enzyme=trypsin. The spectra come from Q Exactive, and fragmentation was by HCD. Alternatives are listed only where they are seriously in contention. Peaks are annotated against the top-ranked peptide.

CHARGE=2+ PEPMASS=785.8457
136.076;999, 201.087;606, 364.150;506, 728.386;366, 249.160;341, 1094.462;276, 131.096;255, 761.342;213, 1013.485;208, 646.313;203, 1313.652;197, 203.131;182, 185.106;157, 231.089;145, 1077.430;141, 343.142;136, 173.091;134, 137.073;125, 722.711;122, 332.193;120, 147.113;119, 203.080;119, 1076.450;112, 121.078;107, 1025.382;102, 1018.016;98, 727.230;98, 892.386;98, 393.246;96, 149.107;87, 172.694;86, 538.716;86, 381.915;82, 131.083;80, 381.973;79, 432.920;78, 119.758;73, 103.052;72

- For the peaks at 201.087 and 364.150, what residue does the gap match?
  The two peaks differ by 163.063; this matches tyrosine (Y), residue mass 163.063.

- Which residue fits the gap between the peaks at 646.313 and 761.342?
  Gap: 115.029 | Match: aspartate (D) | Residue mass: 115.027

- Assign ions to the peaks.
  imm(Y) 136.076; y1 147.113; a2 173.091; b2 201.087; y3 332.193; b3 364.150; y6 646.313; y7 761.342; y9-H2O 1076.450; y9-NH3 1077.430; y9 1094.462

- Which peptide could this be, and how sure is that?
  AEYIWM(ox)DGQEGQK
Probability correct: 0.90
Other contenders: AEYIW(ox)MDGQEGQK, probability 0.10